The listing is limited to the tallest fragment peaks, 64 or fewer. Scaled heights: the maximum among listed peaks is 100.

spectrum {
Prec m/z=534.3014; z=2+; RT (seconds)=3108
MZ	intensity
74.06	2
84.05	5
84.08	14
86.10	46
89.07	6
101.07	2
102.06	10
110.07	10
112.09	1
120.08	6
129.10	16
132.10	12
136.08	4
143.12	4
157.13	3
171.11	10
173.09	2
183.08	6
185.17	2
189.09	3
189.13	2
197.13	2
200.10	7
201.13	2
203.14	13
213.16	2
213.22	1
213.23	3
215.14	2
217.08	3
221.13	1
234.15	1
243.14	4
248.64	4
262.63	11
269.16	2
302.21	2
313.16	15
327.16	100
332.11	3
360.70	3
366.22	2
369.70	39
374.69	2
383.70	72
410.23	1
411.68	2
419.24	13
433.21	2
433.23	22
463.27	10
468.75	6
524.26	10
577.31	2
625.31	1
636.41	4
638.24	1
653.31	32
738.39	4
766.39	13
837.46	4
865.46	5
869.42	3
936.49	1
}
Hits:
1) RETHEIVAL | 0.99
Modifications: none
Formula: C46H78N14O15
Theoretical neutral mass: 1066.5771 Da
Precursor error: +10.4 ppm
Matched intensity: 68%
Bonds covered: 5 of 8
Source protein: Cyclin-dependent kinase 5 (CDK5, Q00535)
Protein's organism: Homo sapiens
Stretches of unproven order: R1-H4
Fragment matches: 74.06 = T immonium, 84.05 = E-18 immonium, 86.10 = L/I immonium, 102.06 = E immonium, 110.07 = H immonium, 112.09 = R-17 immonium, 132.10 = y1, 143.12 = internal VA-28, 171.11 = internal VA, 185.17 = internal IV-28, 203.14 = y2, 213.16 = internal IV, 215.14 = internal EI-28, 243.14 = internal EI, 262.63 = b4(2+), 302.21 = y3, 327.16 = b5(2+), 374.69 = b6-18(2+), 383.70 = b6(2+), 433.23 = b7(2+), 468.75 = b8(2+), 524.26 = b4, 625.31 = a5, 653.31 = b5, 738.39 = a6, 766.39 = b6, 837.46 = a7, 865.46 = b7, 936.49 = b8

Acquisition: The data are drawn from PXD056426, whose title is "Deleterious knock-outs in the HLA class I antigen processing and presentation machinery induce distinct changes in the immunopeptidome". In terms of species, the sample is from Homo sapiens. Conditions of this sample: strain: HAP1; material: cultured cells; extract: HLA class I immunopeptides (W6/32 immunoprecipitation). Enzyme field: none; sample not digested. The instrument in this experiment was Q Exactive HF; ions were fragmented by HCD.